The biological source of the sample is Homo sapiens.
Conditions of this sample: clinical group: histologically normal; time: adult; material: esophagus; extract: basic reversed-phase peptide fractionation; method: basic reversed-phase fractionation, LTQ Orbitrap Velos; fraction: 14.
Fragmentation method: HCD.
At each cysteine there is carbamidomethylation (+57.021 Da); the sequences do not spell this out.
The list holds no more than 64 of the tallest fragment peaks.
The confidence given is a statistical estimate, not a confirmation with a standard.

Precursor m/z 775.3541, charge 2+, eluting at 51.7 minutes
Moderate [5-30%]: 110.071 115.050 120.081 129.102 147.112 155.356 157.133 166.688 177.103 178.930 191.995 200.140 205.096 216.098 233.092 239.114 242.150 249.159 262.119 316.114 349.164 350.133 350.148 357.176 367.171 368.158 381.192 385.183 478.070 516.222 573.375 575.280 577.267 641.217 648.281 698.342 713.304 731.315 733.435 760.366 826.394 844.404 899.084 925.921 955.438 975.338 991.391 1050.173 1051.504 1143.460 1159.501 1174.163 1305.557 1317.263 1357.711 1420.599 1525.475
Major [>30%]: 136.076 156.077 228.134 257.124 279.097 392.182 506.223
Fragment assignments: 110.071 immonium H; 115.050 b1; 136.076 immonium Y; 156.077 y1; 200.140 a2; 216.098 internal SQ; 228.134 b2; 239.114 y2-18; 257.124 y2; 279.097 internal YD; 316.114 internal DAE; 350.133 internal YDA; 367.171 y3-18; 368.158 y3-17; 385.183 y3; 392.182 internal LYD; 506.223 b4; 516.222 y4; 577.267 b5; 713.304 y6-18; 731.315 y6; 826.394 y7-18; 844.404 y7; 955.438 y8-18; 1159.501 y10
Potential peptides:
1) (carb)-ALYDAELSQMQTH - 99%
Formula: C65H100N18O24S; Calculated monoisotopic mass: 1548.6879 Da; Mass error: +3.7 ppm; Share of listed intensity explained: 63%; Measured neutral mass: 1548.694 Da; Order not shown by the fragments: S8-Q9